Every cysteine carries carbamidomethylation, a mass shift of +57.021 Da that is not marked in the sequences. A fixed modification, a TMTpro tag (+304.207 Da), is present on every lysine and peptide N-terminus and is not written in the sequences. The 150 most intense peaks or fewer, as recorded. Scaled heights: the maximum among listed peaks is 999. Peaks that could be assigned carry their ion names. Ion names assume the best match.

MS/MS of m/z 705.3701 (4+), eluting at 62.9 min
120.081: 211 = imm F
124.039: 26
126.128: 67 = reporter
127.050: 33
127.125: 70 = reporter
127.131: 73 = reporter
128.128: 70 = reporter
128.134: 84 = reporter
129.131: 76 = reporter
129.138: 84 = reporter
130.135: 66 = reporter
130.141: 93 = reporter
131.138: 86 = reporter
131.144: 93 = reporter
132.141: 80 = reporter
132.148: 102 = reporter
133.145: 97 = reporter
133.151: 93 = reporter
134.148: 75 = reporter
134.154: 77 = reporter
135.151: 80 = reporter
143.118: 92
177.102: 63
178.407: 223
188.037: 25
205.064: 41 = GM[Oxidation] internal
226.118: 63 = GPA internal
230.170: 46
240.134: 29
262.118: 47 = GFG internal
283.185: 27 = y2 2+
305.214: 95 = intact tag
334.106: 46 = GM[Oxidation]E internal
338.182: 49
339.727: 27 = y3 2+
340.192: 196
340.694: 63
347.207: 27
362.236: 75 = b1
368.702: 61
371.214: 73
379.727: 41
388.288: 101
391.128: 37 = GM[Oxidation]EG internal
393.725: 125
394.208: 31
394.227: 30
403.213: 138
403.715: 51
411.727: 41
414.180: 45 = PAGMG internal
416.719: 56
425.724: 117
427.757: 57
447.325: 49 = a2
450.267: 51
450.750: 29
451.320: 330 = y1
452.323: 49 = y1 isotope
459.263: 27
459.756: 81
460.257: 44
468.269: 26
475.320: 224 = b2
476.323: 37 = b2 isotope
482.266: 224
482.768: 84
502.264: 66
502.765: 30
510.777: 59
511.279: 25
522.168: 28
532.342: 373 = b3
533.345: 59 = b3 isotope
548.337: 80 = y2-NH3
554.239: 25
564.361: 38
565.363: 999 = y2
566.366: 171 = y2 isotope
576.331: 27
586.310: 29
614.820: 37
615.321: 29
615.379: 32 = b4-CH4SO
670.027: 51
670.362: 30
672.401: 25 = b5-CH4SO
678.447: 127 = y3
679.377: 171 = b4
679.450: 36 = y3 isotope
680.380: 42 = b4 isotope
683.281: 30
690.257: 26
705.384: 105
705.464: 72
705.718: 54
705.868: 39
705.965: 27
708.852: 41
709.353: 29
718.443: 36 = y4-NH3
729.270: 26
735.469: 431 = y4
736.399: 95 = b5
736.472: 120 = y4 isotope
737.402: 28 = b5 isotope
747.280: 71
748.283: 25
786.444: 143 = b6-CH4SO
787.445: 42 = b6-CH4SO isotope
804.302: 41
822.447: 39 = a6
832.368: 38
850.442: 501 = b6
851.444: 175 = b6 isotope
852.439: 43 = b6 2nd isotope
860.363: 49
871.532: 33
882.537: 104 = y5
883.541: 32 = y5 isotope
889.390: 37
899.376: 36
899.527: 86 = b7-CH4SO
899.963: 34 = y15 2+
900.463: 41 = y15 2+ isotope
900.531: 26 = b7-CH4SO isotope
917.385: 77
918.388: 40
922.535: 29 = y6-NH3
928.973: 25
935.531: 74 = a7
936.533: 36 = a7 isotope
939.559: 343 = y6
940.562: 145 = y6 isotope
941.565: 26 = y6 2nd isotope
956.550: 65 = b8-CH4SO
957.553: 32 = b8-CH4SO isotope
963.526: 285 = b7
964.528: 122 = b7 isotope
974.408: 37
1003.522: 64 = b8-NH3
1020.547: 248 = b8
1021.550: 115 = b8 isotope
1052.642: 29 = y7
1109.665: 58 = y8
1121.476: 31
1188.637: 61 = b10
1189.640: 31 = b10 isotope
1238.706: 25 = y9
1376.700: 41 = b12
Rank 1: GIGM[Oxidation]GNIGPAGMGM[Oxidation]EGIGFGINK (0.80); GIGM[Oxidation]GNIGPAGM[Oxidation]GMEGIGFGINK (0.20)
The site of the modification is ambiguous.
Protein: Heterogeneous nuclear ribonucleoprotein M (HNRNPM, P52272)
Species: Homo sapiens
Observed mass: 2817.451 Da

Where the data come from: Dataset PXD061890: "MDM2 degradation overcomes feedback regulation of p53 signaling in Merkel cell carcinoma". The sample was sourced from Homo sapiens. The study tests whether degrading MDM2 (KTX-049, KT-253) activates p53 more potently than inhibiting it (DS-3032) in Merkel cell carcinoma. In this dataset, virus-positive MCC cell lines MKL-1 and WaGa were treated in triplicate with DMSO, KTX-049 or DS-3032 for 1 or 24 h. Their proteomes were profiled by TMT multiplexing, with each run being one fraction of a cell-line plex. The peptides come from proteins digested with trypsin. Peptides were fragmented with HCD and the spectra were recorded on Orbitrap Fusion Lumos.